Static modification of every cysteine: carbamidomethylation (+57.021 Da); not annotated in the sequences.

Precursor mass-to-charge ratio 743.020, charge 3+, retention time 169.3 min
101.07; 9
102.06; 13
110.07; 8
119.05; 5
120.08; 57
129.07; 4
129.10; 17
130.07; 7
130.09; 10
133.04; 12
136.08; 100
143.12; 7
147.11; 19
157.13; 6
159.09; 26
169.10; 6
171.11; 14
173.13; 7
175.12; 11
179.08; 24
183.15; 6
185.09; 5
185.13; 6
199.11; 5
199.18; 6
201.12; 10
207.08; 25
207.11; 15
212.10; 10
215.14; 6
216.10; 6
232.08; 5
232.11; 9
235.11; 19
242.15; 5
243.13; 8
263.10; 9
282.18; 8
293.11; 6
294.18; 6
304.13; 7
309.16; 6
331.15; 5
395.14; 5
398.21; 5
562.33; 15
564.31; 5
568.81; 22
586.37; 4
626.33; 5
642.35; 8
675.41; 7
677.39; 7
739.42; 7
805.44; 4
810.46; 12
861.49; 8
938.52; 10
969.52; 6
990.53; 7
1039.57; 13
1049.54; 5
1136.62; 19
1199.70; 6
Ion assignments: y1 +K = 147.11, b2 +YA = 235.11, b3 +C = 395.14, y1-H2O = 129.10, y1-NH3 = 130.09, a2 = 207.11, internal ACV = 331.15, imm E = 102.06, imm H = 110.07, imm F = 120.08, imm C(cam) = 133.04, imm Y = 136.08
Peptide call: YACVALDGLIEFMSHNAMGK (0.60)
Precursor neutral mass: 2226.038 Da

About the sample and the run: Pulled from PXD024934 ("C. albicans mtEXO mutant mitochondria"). The analysed material came from Candida albicans. Sample details: material: isolated mitochondria; extract: FASP trypsin digest. Digestion was done with trypsin. These are HCD spectra acquired on LTQ Orbitrap Elite.